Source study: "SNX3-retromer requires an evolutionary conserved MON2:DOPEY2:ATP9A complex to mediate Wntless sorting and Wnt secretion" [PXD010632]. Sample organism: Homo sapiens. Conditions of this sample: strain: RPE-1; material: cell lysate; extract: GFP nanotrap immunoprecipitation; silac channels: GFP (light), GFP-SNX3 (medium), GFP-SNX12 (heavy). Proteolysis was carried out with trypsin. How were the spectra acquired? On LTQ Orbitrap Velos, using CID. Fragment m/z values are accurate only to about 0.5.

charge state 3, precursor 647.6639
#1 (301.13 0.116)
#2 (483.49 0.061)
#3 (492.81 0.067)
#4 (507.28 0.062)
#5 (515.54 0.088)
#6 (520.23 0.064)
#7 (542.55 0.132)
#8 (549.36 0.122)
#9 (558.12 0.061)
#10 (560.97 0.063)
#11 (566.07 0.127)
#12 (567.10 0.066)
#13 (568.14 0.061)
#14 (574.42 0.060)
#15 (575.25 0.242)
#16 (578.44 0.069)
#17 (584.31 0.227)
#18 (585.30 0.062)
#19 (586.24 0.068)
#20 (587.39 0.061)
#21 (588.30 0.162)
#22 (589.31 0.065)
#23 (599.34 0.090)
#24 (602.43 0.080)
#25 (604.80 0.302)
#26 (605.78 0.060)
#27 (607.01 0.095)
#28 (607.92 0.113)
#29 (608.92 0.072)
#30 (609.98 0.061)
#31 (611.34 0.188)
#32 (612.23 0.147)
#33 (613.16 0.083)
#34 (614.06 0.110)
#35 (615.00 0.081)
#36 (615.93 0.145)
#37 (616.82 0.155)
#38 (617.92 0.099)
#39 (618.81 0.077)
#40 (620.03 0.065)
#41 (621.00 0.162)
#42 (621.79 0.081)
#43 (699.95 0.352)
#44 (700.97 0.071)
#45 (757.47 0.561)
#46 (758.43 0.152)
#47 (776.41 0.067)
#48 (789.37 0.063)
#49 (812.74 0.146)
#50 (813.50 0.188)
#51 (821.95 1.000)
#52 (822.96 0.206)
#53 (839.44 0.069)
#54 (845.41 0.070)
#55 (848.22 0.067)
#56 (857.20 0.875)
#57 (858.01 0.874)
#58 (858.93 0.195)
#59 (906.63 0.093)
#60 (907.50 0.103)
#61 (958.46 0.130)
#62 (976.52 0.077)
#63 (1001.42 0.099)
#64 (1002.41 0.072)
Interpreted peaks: y(5) 588.30, y(8)++ +R(+10.01)TE 492.81, y(9)++ +L 549.36, y(10)++ +E 614.06, y(12)++ +GD 699.95, y(13)++ +D 757.47, y(14)++ +E 821.95, y(15)++ +A 857.20, y(5) isotope 589.31
Putative peptide: GAVAEDGDELR(+10.01)TEPEAK(+8.01)K(+8.01) (prob. 99%)
Mods: a heavy SILAC label on R11, a heavy SILAC label on K17 and a heavy SILAC label on K18
Calculated mass: 1939.9697 Da
Intensity explained: 33%
Bond coverage: 8 of 17
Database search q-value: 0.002
Protein: DNA repair nuclease/redox regulator APEX1 (APEX1, P27695)
Protein positions: 8-25